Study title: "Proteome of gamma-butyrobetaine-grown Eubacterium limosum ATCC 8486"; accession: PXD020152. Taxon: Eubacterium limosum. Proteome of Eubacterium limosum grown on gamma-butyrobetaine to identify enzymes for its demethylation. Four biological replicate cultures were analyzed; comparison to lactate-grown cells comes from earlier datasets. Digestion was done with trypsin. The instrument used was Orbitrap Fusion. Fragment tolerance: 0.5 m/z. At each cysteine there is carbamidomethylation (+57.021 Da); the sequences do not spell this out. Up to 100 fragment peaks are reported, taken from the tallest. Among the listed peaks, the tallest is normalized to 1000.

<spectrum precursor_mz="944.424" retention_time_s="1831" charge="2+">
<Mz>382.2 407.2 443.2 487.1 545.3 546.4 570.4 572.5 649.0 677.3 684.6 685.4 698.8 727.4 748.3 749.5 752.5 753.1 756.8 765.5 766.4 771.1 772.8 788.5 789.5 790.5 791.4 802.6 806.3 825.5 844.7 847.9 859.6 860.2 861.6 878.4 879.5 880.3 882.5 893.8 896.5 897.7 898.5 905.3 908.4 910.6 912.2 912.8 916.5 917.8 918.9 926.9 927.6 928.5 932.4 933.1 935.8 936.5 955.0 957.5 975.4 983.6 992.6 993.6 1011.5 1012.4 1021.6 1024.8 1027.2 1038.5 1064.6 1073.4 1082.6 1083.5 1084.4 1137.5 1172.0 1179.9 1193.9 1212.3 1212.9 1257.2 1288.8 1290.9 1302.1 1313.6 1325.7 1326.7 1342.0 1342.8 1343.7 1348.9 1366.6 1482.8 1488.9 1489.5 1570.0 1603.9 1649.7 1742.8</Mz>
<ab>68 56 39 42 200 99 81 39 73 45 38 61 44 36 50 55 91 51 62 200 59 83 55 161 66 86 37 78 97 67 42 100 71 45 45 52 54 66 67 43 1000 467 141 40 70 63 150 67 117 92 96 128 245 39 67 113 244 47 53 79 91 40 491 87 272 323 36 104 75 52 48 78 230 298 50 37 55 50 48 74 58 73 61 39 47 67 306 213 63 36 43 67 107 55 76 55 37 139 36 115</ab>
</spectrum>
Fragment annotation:
| m/z | ion |
|---|---|
| 896.5 | y7 |
| 992.6 | b9 |
| 897.7 | y7 isotope |
| 1325.7 | y11 |
| 1011.5 | y8 |
| 935.8 | p-H2O++ |
| 1082.6 | y9 |
| 1326.7 | y11 isotope |
| 545.3 | b5-H2O |
| 788.5 | b7-H2O |
| 1366.6 | b12 |
| 806.3 | b7 |
| 975.4 | b9-NH3 |
| 993.6 | b9 isotope |
| 382.2 | b4-H2O |
| 685.4 | y5 |
| 407.2 | y3 |
| 879.5 | y7-NH3 |
| 878.4 | y7-H2O |
| 1064.6 | y9-H2O |
| 677.3 | b6 |
Leading candidate: EGVNYNEADPNYDLFK (0.99)
Modifications: none
Formula: C84H118N20O30
Theoretical neutral mass: 1886.8323 Da
Explained intensity: 42%
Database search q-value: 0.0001
Neutral mass: 1886.833 Da